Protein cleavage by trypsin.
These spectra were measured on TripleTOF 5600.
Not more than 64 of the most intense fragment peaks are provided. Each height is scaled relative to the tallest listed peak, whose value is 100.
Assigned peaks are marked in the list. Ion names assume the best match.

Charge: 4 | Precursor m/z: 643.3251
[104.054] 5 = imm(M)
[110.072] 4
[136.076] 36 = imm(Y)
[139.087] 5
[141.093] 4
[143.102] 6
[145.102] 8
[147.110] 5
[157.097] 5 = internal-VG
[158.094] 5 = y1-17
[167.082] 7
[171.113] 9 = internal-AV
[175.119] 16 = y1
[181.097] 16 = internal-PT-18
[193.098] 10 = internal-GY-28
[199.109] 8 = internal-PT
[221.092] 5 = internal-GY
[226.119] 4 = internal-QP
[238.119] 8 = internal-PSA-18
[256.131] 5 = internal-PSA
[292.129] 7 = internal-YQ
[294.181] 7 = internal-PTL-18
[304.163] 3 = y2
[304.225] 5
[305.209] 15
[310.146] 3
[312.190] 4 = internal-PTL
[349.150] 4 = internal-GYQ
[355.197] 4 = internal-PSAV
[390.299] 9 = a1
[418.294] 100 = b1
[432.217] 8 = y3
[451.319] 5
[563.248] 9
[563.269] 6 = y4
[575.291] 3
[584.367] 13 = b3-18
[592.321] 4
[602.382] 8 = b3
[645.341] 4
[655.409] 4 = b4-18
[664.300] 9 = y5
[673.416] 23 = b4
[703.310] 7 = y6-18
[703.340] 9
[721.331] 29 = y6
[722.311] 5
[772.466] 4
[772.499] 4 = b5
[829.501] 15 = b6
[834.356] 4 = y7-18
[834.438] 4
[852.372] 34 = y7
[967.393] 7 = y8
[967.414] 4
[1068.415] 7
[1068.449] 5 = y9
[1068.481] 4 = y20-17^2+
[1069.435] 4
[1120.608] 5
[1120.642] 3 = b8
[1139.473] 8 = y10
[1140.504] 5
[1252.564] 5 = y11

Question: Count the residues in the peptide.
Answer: Number of residues: 21.

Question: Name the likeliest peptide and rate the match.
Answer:
- [iTRAQ8plex]-IPSAVGYQPTLATDMGTMQER: almost certain

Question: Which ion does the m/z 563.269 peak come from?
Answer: Assignment for m/z 563.269: y4, i.e. the last 4 residues (MQER), charge 1+.